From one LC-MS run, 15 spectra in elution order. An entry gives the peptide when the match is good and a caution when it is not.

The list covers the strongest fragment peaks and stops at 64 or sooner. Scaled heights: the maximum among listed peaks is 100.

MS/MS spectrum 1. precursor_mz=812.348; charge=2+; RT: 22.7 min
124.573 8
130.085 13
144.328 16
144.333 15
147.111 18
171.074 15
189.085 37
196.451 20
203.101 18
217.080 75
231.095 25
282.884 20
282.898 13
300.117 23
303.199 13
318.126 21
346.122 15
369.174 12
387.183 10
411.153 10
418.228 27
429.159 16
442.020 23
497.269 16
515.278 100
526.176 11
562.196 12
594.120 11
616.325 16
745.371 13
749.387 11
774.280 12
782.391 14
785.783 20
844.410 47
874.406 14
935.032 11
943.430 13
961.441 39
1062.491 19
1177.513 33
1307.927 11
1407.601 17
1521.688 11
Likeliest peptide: SETEDTSEETPN[Deamidated]GVK, 99%
Matched intensity: 64%; Bonds covered: 12 of 14; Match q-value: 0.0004
Assignments:
mz,ion
147.111,y1
303.199,y3
418.228,y4
515.278,y5
616.325,y6
745.371,y7
874.406,y8
961.441,y9
1062.491,y10
1177.513,y11
1407.601,y13
217.080,b2
318.126,b3
562.196,b5
130.085,y1-NH3
943.430,y9-H2O
300.117,b3-H2O
429.159,b4-H2O
189.085,a2
203.101,ET-CO internal
231.095,ET internal
346.122,TED internal
369.174,PN[Deamidated]GV internal

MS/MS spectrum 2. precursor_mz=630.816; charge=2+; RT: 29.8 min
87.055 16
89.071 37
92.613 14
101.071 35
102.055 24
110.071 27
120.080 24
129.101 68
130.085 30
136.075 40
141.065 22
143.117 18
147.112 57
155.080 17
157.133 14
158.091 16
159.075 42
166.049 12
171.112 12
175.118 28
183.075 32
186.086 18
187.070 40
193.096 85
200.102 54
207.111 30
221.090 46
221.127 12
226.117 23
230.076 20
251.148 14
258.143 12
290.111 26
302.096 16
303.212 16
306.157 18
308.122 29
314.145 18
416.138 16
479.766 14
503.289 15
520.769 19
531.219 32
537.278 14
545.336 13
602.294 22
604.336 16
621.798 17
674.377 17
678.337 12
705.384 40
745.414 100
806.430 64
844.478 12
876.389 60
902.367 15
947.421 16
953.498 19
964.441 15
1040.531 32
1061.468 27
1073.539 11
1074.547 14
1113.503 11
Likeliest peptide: GEDNVAERLEK at M+1, 99%
Matched intensity: 30%; Bonds covered: 7 of 10; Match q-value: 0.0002
Assignments:
mz,ion
147.112,y1
545.336,y4
674.377,y5
745.414,y6
844.478,y7
479.766,y8^2
537.278,y9^2
187.070,b2
302.096,b3
416.138,b4
1113.503,b10
129.101,y1-H2O
130.085,y1-NH3
258.143,y2-H2O
159.075,a2
621.798,precursor-NH3^2
87.055,imm(N)
102.055,imm(E)

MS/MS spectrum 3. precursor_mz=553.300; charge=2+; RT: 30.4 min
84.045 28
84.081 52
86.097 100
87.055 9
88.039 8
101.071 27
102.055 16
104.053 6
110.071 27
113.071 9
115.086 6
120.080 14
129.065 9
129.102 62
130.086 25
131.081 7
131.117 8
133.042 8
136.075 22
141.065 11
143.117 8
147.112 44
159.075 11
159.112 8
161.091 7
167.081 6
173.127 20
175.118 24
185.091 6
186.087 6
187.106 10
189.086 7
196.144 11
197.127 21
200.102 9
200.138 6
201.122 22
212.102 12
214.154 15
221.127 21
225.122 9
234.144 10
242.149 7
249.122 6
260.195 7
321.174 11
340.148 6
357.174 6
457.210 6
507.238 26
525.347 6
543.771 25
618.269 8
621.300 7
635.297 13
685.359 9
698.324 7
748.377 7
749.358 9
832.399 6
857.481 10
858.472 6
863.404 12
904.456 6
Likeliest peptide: KLDLQGESSK at M+1, 99%
Matched intensity: 48%; Bonds covered: 7 of 9; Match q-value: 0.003
Assignments:
mz,ion
147.112,y1
234.144,y2
321.174,y3
507.238,y5
635.297,y6
748.377,y7
863.404,y8
129.102,y1-H2O
130.086,y1-NH3
618.269,y6-NH3
357.174,DLQ internal
84.045,imm(E-H2O)
84.081,imm(K-NH3)
86.097,imm(L/I)
88.039,imm(D)
101.071,imm(Q)
102.055,imm(E)

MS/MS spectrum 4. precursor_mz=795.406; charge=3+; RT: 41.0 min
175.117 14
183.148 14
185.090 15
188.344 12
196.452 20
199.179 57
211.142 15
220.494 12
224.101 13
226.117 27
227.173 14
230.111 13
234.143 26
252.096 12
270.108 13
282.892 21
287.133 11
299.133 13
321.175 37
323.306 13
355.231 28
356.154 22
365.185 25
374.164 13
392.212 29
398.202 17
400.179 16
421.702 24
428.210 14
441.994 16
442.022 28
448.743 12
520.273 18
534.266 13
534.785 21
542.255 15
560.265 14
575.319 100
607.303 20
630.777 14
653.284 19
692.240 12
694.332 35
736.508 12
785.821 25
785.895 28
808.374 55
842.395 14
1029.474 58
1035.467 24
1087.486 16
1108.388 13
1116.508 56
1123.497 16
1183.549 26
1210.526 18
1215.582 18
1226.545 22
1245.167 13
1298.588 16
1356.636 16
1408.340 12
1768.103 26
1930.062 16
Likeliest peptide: LLQSASAATAATASSSRNSSGAASSK at M+2, 60%; else LLQSASAATAATASSSRN[Deamidated]SSGAASSK at M+1, 30%
The 1 Da shift has two readings: isotope or deamidation.
Assignments, taking the likeliest candidate:
mz,ion
234.143,y2
321.175,y3
392.212,y4
520.273,y6
607.303,y7
694.332,y8
808.374,y9
227.173,b2
355.231,b3
199.179,a2
230.111,ASA internal
287.133,QSA internal
374.164,QSAS internal

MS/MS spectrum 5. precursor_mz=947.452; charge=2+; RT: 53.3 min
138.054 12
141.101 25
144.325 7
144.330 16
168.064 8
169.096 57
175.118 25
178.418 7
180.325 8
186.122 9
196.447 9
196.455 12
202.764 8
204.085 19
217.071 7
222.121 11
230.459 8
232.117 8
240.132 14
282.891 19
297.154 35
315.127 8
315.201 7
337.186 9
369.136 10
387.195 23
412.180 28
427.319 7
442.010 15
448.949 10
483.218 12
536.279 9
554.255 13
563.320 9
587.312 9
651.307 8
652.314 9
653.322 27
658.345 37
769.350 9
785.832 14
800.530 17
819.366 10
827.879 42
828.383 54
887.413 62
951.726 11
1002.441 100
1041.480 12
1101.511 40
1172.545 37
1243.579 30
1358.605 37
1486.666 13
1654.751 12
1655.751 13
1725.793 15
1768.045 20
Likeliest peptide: APAPAQDAAVDGGDASLPDR, 99%
Matched intensity: 70%; Bonds covered: 14 of 19; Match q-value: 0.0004; Peptide ends: one end was not made by the enzyme
Assignments:
mz,ion
175.118,y1
387.195,y3
587.312,y5
658.345,y6
887.413,y9
1002.441,y10
1101.511,y11
1172.545,y12
1243.579,y13
1358.605,y14
1486.666,y15
1654.751,y17
827.879,y17^2
1725.793,y18
169.096,b2
240.132,b3
337.186,b4
536.279,b6
651.307,b7
819.366,y17-NH3^2
222.121,b3-H2O
141.101,a2
297.154,PAQ internal
315.127,AQD internal
412.180,PAQD internal
483.218,PAQDA internal
554.255,PAQDAA internal
828.383,y17^2 isotope
1655.751,y17 isotope

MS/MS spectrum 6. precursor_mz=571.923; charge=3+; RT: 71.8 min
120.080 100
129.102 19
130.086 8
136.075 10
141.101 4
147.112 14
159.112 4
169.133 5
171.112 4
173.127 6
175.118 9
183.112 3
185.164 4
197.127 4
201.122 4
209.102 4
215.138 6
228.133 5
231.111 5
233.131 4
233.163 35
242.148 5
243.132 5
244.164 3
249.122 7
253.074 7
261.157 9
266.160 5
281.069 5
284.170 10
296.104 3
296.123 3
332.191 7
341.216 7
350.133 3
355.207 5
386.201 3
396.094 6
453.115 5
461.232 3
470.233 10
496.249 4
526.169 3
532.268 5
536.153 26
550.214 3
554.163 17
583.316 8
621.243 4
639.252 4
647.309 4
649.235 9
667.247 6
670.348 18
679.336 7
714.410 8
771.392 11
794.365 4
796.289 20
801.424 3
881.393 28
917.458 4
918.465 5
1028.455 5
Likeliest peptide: C[Pyro-carbamidomethyl]HDGTIEFTSIDAHK, 75%
Assignments:
mz,ion
147.112,y1
284.170,y2
355.207,y3
470.233,y4
583.316,y5
670.348,y6
771.392,y7
386.201,y7^2
918.465,y8
281.069,b2
396.094,b3
453.115,b4
554.163,b5
667.247,b6
796.289,b7
129.102,y1-H2O
130.086,y1-NH3
266.160,y2-H2O
536.153,b5-H2O
649.235,b6-H2O
253.074,a2
526.169,a5
639.252,a6
173.127,SI-CO internal
183.112,SI-H2O internal
197.127,TI-H2O internal
201.122,SI internal
209.102,AH internal
215.138,TI internal
231.111,FT-H2O internal
243.132,IE internal
249.122,FT internal
120.080,imm(F)

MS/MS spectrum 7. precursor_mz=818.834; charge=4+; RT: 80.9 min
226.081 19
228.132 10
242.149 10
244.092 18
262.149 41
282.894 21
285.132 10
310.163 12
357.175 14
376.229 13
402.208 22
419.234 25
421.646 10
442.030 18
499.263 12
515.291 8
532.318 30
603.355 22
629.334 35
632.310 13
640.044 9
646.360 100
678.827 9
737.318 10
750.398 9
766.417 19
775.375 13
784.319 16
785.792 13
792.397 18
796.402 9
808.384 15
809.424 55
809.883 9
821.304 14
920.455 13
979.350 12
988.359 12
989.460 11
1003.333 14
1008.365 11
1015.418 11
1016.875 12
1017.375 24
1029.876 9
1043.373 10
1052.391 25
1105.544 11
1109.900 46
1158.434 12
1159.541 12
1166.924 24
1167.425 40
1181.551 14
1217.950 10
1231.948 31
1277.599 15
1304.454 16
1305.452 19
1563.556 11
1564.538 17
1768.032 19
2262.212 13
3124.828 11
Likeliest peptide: TLFHDDDDDDDMGAHSTSGADNEYN[Deamidated]LRSR at M+2, 90%
Matched intensity: 50%; Bonds covered: 11 of 28
Assignments:
mz,ion
262.149,y2
646.360,y5
809.424,y6
499.263,b4
1304.454,b11
1563.556,b14
988.359,b18^2
1016.875,b19^2
1052.391,b20^2
1109.900,b21^2
1166.924,b22^2
821.304,b23^3
629.334,y5-NH3
792.397,y6-NH3
920.455,y7-H2O
979.350,b18-H2O^2
1043.373,b20-H2O^2
226.081,NE-H2O internal
244.092,NE internal
285.132,FH internal
1017.375,b19^2 isotope
1167.425,b22^2 isotope
1305.452,b11 isotope

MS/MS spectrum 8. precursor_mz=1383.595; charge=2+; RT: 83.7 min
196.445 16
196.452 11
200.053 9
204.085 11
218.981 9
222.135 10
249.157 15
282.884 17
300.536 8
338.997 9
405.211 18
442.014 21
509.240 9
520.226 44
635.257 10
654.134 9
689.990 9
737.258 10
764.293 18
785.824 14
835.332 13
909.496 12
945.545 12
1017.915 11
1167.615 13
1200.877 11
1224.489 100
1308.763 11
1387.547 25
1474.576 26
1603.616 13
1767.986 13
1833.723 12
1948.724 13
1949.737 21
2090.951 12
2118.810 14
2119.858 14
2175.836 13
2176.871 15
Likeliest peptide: YIQANGGIDTEESYPYEAEDGQC[Carbamidomethyl]R at M+1, 85%; else YIQAN[Deamidated]GGIDTEESYPYEAEDGQC[Carbamidomethyl]R, 10%
The 1 Da shift has two readings: isotope or deamidation.
Matched intensity: 55%; Bonds covered: 13 of 23; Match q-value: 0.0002
Assignments, taking the likeliest candidate:
mz,ion
520.226,y4
635.257,y5
764.293,y6
835.332,y7
1224.489,y10
1387.547,y11
1474.576,y12
1603.616,y13
1833.723,y15
1948.724,y16
2118.810,y18
2175.836,y19
405.211,b3
249.157,a2
1949.737,y16 isotope

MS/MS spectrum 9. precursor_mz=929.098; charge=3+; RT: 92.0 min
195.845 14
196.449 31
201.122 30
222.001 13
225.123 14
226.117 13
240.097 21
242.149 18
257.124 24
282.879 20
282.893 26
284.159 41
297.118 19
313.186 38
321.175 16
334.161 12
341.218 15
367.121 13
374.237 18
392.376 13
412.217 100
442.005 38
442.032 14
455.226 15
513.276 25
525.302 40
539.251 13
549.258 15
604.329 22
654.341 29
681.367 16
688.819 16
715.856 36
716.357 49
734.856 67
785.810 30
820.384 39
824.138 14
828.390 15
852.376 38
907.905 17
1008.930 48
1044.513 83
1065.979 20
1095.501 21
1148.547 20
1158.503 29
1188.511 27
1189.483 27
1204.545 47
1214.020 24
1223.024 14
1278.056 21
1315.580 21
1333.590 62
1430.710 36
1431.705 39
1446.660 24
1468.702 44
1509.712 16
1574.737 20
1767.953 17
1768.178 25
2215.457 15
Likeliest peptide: VLQQGEISDC[Carbamidomethyl]ADPYITLREC[Carbamidomethyl]DSSK at M+1, 65%; else VLQQ[Deamidated]GEISDC[Carbamidomethyl]ADPYITLREC[Carbamidomethyl]DSSK, 20%
The 1 Da shift has two readings: isotope or deamidation.
Assignments, taking the likeliest candidate:
mz,ion
321.175,y3
1095.501,y9
1468.702,y12
734.856,y12^2
907.905,y15^2
1008.930,y17^2
1158.503,y20^2
341.218,b3
539.251,y9-H2O^2
1214.020,y21-NH3^2
1278.056,y22-NH3^2

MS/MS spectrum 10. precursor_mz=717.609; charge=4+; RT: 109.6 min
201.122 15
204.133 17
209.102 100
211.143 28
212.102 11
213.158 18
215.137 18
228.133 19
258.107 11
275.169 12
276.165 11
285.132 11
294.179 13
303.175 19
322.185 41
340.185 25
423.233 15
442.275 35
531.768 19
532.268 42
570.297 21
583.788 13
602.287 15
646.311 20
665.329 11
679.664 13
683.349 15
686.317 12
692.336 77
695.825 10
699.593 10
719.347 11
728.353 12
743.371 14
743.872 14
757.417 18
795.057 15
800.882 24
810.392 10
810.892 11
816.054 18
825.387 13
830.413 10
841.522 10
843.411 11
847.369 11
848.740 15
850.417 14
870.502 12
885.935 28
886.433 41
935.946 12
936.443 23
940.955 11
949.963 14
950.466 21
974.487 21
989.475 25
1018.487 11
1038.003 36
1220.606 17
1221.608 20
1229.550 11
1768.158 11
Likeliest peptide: AHIVFDFHQAVDGVQEQQRQEQAGK at M+2, 98%
Matched intensity: 40%; Bonds covered: 14 of 24; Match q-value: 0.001
Assignments:
mz,ion
204.133,y2
275.169,y3
532.268,y5
665.329,y11^2
743.371,y13^2
800.882,y14^2
850.417,y15^2
885.935,y16^2
949.963,y17^2
1018.487,y18^2
728.353,y19^3
848.740,y22^3
886.433,y23^3
209.102,b2
322.185,b3
683.349,b6
830.413,b7
583.788,b10^2
719.347,b13^2
940.955,y17-H2O^2
743.872,y13^2 isotope
950.466,y17^2 isotope

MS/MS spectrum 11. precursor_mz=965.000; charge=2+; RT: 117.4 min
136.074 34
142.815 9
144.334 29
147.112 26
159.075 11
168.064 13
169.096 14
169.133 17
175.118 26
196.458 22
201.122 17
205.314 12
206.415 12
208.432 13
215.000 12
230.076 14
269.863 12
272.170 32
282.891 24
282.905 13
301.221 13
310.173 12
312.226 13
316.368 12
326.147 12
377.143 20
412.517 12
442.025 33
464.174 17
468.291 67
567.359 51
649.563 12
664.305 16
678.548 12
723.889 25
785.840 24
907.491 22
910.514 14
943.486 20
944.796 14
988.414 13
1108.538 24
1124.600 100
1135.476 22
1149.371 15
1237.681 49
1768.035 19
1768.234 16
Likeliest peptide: NDFSARLGGTNLDVPVPR at M+1, 99%
Matched intensity: 36%; Bonds covered: 9 of 17; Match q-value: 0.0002
Assignments:
mz,ion
175.118,y1
272.170,y2
468.291,y4
567.359,y5
1124.600,y11
1237.681,y12
230.076,b2
377.143,b3
464.174,b4

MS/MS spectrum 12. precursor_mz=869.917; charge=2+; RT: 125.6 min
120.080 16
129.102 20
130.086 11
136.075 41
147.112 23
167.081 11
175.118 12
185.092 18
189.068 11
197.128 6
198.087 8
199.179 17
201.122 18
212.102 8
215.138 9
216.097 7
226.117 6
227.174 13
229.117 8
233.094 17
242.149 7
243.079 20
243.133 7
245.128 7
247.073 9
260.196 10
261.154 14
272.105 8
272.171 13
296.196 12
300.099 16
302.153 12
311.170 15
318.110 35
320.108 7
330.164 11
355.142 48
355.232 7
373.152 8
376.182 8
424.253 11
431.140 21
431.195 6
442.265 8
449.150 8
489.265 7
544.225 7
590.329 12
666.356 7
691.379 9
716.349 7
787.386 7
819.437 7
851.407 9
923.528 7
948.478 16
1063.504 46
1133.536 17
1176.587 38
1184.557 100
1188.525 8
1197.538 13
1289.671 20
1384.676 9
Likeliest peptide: EMGMLLDEQTGC[Carbamidomethyl]LLK at M+1, 99%
Matched intensity: 37%; Bonds covered: 10 of 14; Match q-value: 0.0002
Assignments:
mz,ion
147.112,y1
260.196,y2
590.329,y5
691.379,y6
819.437,y7
948.478,y8
1063.504,y9
1176.587,y10
1289.671,y11
318.110,b3
449.150,b4
129.102,y1-H2O
130.086,y1-NH3
243.079,b2-H2O
300.099,b3-H2O
431.140,b4-H2O
544.225,b5-H2O
233.094,a2
302.153,GML internal
320.108,MGM internal

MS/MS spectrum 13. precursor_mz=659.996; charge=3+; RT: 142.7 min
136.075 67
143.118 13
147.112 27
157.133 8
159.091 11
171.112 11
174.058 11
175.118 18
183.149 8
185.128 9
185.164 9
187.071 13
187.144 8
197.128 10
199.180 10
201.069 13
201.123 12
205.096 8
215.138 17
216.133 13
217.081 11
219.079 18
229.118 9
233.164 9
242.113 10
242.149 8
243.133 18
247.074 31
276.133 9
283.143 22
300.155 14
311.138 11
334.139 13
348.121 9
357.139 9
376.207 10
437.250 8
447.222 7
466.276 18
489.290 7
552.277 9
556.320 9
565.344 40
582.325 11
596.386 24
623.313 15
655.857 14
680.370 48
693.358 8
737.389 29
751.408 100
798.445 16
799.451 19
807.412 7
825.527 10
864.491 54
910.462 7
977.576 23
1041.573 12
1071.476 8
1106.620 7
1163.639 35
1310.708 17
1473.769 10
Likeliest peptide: MDTRYFGELLADVYRK at M+1, 90%
Matched intensity: 67%; Bonds covered: 13 of 15; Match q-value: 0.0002
Assignments:
mz,ion
147.112,y1
466.276,y3
565.344,y4
680.370,y5
751.408,y6
376.207,y6^2
864.491,y7
977.576,y8
489.290,y8^2
1106.620,y9
1163.639,y10
582.325,y10^2
1310.708,y11
655.857,y11^2
1473.769,y12
737.389,y12^2
247.074,b2
348.121,b3
219.079,a2
157.133,LA-CO internal
185.128,LA internal
187.071,GE internal
205.096,FG internal
215.138,EL-CO internal
217.081,DT internal
243.133,EL internal
283.143,YF-CO internal
300.155,GEL internal
311.138,YF internal
334.139,FGE internal
447.222,FGEL internal
136.075,imm(Y)

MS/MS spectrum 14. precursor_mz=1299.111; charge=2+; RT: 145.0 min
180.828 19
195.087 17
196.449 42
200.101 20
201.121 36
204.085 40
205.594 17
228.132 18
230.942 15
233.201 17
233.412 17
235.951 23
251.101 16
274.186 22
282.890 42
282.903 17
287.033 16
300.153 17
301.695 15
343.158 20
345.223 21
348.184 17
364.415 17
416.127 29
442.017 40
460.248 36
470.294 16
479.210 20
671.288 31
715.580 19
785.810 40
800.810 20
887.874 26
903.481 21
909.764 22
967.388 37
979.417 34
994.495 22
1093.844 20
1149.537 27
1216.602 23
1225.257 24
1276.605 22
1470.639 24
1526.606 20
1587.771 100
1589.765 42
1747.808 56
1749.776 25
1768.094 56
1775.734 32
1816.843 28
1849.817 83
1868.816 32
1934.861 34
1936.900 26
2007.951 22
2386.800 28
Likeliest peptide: TVYDIAWC[Carbamidomethyl]PLTGALATAC[Carbamidomethyl]GDDAVR at M+1, 90%
Matched intensity: 18%; Bonds covered: 7 of 23; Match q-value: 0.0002
Assignments:
mz,ion
274.186,y2
345.223,y3
460.248,y4
1587.771,y16
1747.808,y17
201.121,b2
479.210,b4

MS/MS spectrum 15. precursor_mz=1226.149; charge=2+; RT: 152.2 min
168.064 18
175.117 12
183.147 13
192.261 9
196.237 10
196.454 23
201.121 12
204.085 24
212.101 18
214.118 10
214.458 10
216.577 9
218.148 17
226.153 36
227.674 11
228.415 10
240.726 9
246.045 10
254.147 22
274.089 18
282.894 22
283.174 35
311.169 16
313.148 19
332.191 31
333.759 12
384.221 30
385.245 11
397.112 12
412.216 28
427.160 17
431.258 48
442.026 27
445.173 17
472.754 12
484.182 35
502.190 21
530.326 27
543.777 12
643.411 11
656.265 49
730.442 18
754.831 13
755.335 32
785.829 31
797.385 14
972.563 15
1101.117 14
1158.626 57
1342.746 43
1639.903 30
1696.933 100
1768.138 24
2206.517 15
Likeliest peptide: C[Pyro-carbamidomethyl]TVTGPGVGPTVAIGEELSLVVNAK, 70%
Assignments:
mz,ion
218.148,y2
332.191,y3
431.258,y4
530.326,y5
643.411,y6
730.442,y7
972.563,y9
1158.626,y11
1342.746,y13
1639.903,y16
1696.933,y17
445.173,b4
502.190,b5
656.265,b7
755.335,b8
201.121,y2-NH3
427.160,b4-H2O
484.182,b5-H2O
212.101,GPG internal
214.118,VN internal
254.147,PGV internal
311.169,GPGV internal
313.148,TGPG internal
384.221,VVNA internal

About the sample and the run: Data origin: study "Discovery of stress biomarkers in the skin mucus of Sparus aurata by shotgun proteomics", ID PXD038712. Source species: Sparus aurata. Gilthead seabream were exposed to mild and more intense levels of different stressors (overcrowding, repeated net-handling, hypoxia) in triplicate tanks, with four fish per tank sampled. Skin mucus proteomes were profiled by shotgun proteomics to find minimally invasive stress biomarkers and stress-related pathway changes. Cleavage enzyme: trypsin. Mass spectrometer used: Q Exactive.